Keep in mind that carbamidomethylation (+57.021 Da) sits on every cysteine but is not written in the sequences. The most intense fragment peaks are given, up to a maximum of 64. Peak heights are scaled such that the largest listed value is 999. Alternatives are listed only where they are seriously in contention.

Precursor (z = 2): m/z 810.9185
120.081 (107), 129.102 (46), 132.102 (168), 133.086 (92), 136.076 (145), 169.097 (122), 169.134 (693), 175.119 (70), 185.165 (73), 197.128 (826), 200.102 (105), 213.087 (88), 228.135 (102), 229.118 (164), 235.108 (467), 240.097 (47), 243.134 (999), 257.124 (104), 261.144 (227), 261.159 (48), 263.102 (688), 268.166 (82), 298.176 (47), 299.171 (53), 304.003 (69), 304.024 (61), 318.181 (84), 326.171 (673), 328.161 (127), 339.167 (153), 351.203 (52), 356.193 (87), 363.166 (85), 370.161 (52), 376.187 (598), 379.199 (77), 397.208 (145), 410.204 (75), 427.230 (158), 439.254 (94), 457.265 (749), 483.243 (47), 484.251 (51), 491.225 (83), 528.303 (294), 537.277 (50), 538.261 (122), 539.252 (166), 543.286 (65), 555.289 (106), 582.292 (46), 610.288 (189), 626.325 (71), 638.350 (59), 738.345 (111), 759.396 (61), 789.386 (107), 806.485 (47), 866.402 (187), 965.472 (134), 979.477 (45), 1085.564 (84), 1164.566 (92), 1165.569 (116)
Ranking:
- DFLYAQQVQAPVEL: 0.99
Modifications: none
Protein match: Inactive protein-arginine deiminase type-6 (PADI6, Q6TGC4)
Species: Homo sapiens
Measured neutral mass: 1619.822 Da
Termini: one end was not made by the enzyme
Residues whose order the peaks leave open: D1-F2, P11-V12
Assigned peaks: 243.134 [y2-H2O]; 197.128 [internal PV]; 457.265 [y4]; 169.134 [internal PV-CO]; 263.102 [b2]; 326.171 [internal PVE]; 376.187 [b3]; 235.108 [a2]; 528.303 [y5]; 261.144 [y2]; 610.288 [b5]; 866.402 [b7]; 132.102 [y1]; 539.252 [b4]; 229.118 [internal VE]; 427.230 [internal AQQV]; 397.208 [internal APVE]; 136.076 [imm(Y)]; 965.472 [b8]; 328.161 [internal AQQ]; 169.097 [internal AP]; 1165.569 [b10 iso1]; 738.345 [b6]; 120.081 [imm(F)]; 200.102 [internal AQ]; 257.124 [internal QQ]; 228.135 [internal QV]; 439.254 [y4-H2O]; 1164.566 [b10]; 356.193 [internal QQV]; 363.166 [internal YAQ]; 491.225 [internal YAQQ]; 268.166 [internal APV]; 638.350 [y6-H2O]; 299.171 [internal VQA]; 484.251 [internal QQVQ]; 261.159 [internal FL]; 582.292 [a5]

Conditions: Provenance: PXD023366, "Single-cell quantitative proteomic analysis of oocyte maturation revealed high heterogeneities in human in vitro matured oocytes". The sample derives from Homo sapiens. Conditions of this sample: material: oocyte (single cell); time: metaphase II; treatment: in vitro maturation. Peptides were produced with trypsin as the protease. Instrument = Q Exactive HF; fragmentation = HCD.